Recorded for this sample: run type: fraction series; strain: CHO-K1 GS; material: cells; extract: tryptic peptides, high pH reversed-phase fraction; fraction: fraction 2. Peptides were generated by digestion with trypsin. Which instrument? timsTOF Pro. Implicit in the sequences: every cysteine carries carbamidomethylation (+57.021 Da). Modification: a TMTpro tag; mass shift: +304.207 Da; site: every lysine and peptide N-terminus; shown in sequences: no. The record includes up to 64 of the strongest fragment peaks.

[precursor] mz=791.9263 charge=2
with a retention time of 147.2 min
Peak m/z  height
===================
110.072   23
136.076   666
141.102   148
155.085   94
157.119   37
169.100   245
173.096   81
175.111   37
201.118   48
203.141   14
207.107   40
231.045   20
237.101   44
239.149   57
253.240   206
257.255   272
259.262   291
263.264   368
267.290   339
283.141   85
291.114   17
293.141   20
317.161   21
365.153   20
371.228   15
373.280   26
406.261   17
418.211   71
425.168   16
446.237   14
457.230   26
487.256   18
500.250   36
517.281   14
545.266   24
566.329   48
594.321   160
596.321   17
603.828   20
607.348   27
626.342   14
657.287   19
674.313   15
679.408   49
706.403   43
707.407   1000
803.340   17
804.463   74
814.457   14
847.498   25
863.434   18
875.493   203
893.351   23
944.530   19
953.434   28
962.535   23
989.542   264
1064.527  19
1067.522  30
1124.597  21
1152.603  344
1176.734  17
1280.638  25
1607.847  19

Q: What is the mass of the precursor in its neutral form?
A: Subtract 1.00728 from the m/z and multiply the result by 2: 1581.838 Da.

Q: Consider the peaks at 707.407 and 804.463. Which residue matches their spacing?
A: For a gap of 97.056, the match is proline (P), with residue mass 97.053.

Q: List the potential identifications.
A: TGMLPANYVEAI, probability 99%

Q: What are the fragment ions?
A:
203.14  y(2)
406.26  b(1)
594.32  b(3)
707.41  b(4)
804.46  b(5)
875.49  b(6)
989.54  b(7)
1152.60  b(8)
566.33  a(3)
679.41  a(4)
847.50  a(6)
283.14  int. PAN
674.31  int. PANYVE
136.08  Y immonium

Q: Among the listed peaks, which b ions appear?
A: b1, b3, b4, b5, b6, b7 and b8.

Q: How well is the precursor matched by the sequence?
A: The expected m/z is 791.9271, making the error -1.1 ppm.